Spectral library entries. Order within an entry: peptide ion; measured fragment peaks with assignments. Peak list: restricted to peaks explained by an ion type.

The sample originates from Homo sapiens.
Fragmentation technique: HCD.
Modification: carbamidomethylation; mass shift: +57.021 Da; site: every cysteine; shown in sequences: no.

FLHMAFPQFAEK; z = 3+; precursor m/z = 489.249
110.07(28) "immonium H"
120.08(100) "immonium F"
129.10(25) "y1-H2O"
130.09(19) "y1-NH3"
147.11(26) "y1"
175.09(3) "int(MA-CO)"
191.12(12) "int(AF-CO)"
198.12(6) "int(PQ-CO)"
201.09(8) "int(AE)"
203.09(4) "int(MA)"
219.11(16) "int(AF)"
223.16(3) "int(LH-CO)"
226.12(47) "int(PQ)"
233.17(4) "a2"
251.15(8) "int(LH)"
258.15(27) "y2-H2O"
269.11(16) "int(HM)"
276.16(15) "y2"
330.14(5) "int(FAE-H2O)"
340.15(8) "int(HMA)"
347.19(28) "y3"
348.16(6) "int(FAE)"
350.15(5) "int(MAF)"
351.68(18) "y6-NH3 2+"
360.19(35) "y6 2+"
373.19(19) "int(FPQ)"
380.21(9) "b3-H2O"
382.19(8) "int(LHM)"
398.22(30) "b3"
444.23(10) "int(AFPQ)"
453.23(5) "int(LHMA)"
476.22(4) "int(QFAE)"
487.21(12) "int(HMAF)"
494.26(76) "y4"
529.26(13) "b4"
572.30(17) "a5"
600.30(46) "b5"
604.31(11) "y5-H2O"
605.30(36) "y5-NH3"
622.32(12) "y5"
701.36(3) "y6-H2O"
702.35(7) "y6-NH3"
719.37(64) "y6"
729.35(3) "b6-H2O"
747.37(39) "b6"
Estimated confidence: 99%

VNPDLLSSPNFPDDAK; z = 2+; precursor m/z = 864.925
120.08(5) "immonium F"
129.10(3) "y1-H2O"
130.09(4) "y1-NH3"
147.11(3) "y1"
185.09(10) "int(SP)"
197.09(10) "b2-NH3"
201.12(3) "y2-NH3"
212.10(12) "int(NP)"
213.09(54) "int(PD)"
214.12(35) "b2"
218.15(18) "y2"
229.12(3) "int(DL)"
326.17(70) "int(PDL)"
327.13(3) "int(NPD)"
328.11(3) "int(PDD)"
333.17(5) "y3"
399.15(5) "int(PDDA)"
409.17(3) "b4-NH3"
426.20(4) "b4"
439.25(13) "int(PDLL)"
440.21(5) "int(NPDL)"
448.21(3) "y4"
522.26(11) "b5-NH3"
526.29(10) "int(PDLLS)"
527.24(3) "y5-H2O"
539.28(10) "b5"
545.26(67) "y5"
613.32(4) "int(PDLLSS)"
635.34(5) "b6-NH3"
692.33(18) "y6"
758.37(20) "y14 2+"
806.36(3) "y7"
886.38(3) "y8-NH3"
903.42(74) "y8"
990.45(45) "y9"
1077.49(100) "y10"
1190.57(44) "y11"
1303.64(15) "y12"
1418.70(4) "y13"
Estimated confidence: 99%

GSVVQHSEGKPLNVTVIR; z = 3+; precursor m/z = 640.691
110.07(20) "immonium H"
175.12(7) "y1"
186.12(9) "int(GK)"
226.12(50) "b3-H2O"
244.13(17) "b3"
343.20(12) "b4"
456.29(41) "y8 2+"
488.32(50) "y4"
587.38(34) "y5"
608.31(17) "b6"
656.88(18) "y12 2+"
701.43(72) "y6"
725.40(70) "y13 2+"
780.93(41) "y14-NH3 2+"
789.44(17) "y14 2+"
814.51(15) "y7"
838.98(19) "y15 2+"
911.57(100) "y8"
1009.50(18) "b10"
Estimated confidence: 99%

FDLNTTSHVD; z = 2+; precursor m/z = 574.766
110.07(18) "immonium H"
120.08(100) "immonium F"
198.09(2) "int(NT-H2O)"
200.14(2) "int(LN-CO)"
201.12(14) "int(DL-CO)"
207.09(3) "int(SH-H2O)"
209.14(9) "int(HV-CO)"
216.10(7) "int(NT)"
225.10(18) "int(SH)"
228.13(13) "int(LN)"
229.12(3) "int(DL)"
233.11(6) "y2"
235.11(45) "a2"
237.14(16) "int(HV)"
263.10(61) "b2"
308.14(6) "int(TSH-H2O)"
324.17(13) "int(SHV)"
326.15(12) "int(TSH)"
329.18(4) "int(LNT)"
348.19(2) "a3"
370.17(29) "y3"
376.19(2) "b3"
378.17(3) "y7-H2O 2+"
425.22(8) "int(TSHV)"
427.20(15) "int(TTSH)"
457.21(16) "y4"
508.25(4) "b9 2+"
558.25(14) "y5"
641.29(5) "y6-H2O"
659.30(16) "y6"
755.33(10) "y7-H2O"
756.32(15) "y7-NH3"
773.35(24) "y7"
868.42(8) "y8-H2O"
886.43(12) "y8"
984.43(3) "y9-NH3"
1001.46(6) "y9"
Estimated confidence: 99%

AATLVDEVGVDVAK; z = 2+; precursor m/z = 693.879
115.09(19) "a2"
129.10(26) "y1-H2O"
130.09(21) "y1-NH3"
143.08(19) "b2"
147.11(26) "y1"
185.16(18) "int(LV-CO)"
187.14(30) "int(TL-CO)"
197.13(7) "int(TL-H2O)"
201.12(8) "y2-NH3"
213.16(10) "int(LV)"
215.10(5) "int(VD)"
215.14(25) "int(TL)"
218.15(15) "y2"
226.12(59) "b3-H2O"
244.13(61) "b3"
314.17(6) "int(VDV)"
314.21(6) "int(TLV)"
317.22(6) "y3"
329.22(8) "a4"
339.20(45) "b4-H2O"
357.21(24) "b4"
432.24(9) "y4"
438.27(8) "b5-H2O"
531.31(5) "y5"
588.33(45) "y6"
687.40(26) "y7"
816.44(23) "y8"
931.47(100) "y9"
1030.54(80) "y10"
1070.53(7) "b11"
1143.62(7) "y11"
1144.62(7) "y11 M+1"
Estimated confidence: 99%